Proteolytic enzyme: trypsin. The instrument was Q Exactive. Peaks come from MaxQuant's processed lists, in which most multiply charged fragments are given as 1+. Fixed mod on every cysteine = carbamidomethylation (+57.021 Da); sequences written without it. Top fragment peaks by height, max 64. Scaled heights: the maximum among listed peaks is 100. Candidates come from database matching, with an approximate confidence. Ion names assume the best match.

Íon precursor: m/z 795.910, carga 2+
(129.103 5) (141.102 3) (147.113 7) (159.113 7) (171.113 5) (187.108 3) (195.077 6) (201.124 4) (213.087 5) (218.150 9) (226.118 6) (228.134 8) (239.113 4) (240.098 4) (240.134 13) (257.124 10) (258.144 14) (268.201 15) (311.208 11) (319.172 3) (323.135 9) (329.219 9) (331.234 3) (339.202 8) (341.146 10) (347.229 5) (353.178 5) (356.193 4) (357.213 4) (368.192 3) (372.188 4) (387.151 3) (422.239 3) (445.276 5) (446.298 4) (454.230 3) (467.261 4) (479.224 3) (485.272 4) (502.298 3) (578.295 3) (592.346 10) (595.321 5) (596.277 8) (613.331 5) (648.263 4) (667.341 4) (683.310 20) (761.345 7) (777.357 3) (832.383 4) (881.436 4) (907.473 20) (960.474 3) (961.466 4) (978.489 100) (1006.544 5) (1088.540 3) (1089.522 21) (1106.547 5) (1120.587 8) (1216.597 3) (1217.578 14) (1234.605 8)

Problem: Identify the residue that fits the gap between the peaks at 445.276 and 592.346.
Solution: Between the peaks lies a gap of 147.070, matching phenylalanine (F), for which the residue mass is 147.068.

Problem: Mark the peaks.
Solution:
y1 +K: 147.113
y2 +A: 218.150
y3 +I: 331.234
y4 +N: 445.276
y5 +F: 592.346
y8 +SSD: 881.436
y9 +P: 978.489
y10 +Q: 1106.547
y11 +Q: 1234.605
y12++ +V: 667.341
b2 +LG: 171.113
b3 +S: 258.144
b4 +V: 357.213
b5 +Q: 485.272
b6 +Q: 613.331
y1-H2O: 129.103
y2-NH3: 201.124
y9-H2O: 960.474
y9-NH3: 961.466
y10-H2O: 1088.540
y10-NH3: 1089.522
y11-H2O: 1216.597
y11-NH3: 1217.578
b3-H2O: 240.134
b4-H2O: 339.202
b5-H2O: 467.261
b6-H2O: 595.321
a4: 329.219
int. SV-CO: 159.113
int. SV: 187.108
int. QP: 226.118
int. VQ: 228.134
int. QQ: 257.124
int. VQQ: 356.193
int. GSVQ: 372.188
int. PSSD: 387.151
int. PSSDFN: 648.263

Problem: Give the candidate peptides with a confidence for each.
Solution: LGSVQQPSSDFNIAK [0.99]

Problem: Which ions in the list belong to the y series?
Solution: y1, y2, y3, y4, y5, y8, y9, y10, y11 and y12.

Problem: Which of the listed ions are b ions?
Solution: b2, b3, b4, b5 and b6.

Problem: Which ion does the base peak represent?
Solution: m/z 978.489 represents y9, namely the last 9 residues (PSSDFNIAK), charge 1+.

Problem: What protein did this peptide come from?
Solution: Uncharacterized protein C4orf54 (C4orf54, D6RIA3, Homo sapiens), residues 1033 to 1047; it is shared, with other genes numbering 1.